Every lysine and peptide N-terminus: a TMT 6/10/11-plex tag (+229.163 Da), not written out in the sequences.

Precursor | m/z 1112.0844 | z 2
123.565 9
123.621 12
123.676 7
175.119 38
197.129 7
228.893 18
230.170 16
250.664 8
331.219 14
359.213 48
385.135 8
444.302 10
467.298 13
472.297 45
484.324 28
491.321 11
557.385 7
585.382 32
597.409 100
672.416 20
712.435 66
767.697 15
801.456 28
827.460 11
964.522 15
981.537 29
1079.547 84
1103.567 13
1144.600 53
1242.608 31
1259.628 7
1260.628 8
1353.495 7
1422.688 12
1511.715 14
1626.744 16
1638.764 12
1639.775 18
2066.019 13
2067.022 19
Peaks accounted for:
ion	m/z
y1 +R	175.119
y4 +PVL	484.324
y5 +I	597.409
y6 +D	712.435
y7 +D	827.460
y9 +PG	981.537
y10 +Y	1144.600
y11 +D	1259.628
y12 +Y	1422.688
y14 +SE	1638.764
b1 +E	359.213
b2 +L	472.297
b3 +L	585.382
b4 +S	672.416
b5 +E	801.456
b6 +Y	964.522
b7 +D	1079.547
b8 +Y	1242.608
b11 +PGD	1511.715
b12 +D	1626.744
y4-NH3	467.298
a1	331.219
a2	444.302
a3	557.385
p-NH3^2+	1103.567
int PV	197.129
int PGDD	385.135
whole tag	230.170
y11 13C	1260.628
y14 13C	1639.775
Candidate peptides:
  ELLSEYDYPGDDIPVLR (fairly confident, 90%)
Mods: only the fixed ones; Molecular formula: C98[13C]4H156N21[15N]O33; Monoisotopic mass: 2222.1310 Da; Intensity explained: 87%; Backbone bonds with an ion: 13 of 16; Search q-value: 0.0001; Measured neutral mass: 2222.154 Da

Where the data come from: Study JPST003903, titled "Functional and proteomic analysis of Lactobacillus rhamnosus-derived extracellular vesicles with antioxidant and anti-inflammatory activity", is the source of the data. Taxonomy: Lacticaseibacillus rhamnosus. The peptides come from proteins digested with trypsin. Ions fragmented via HCD.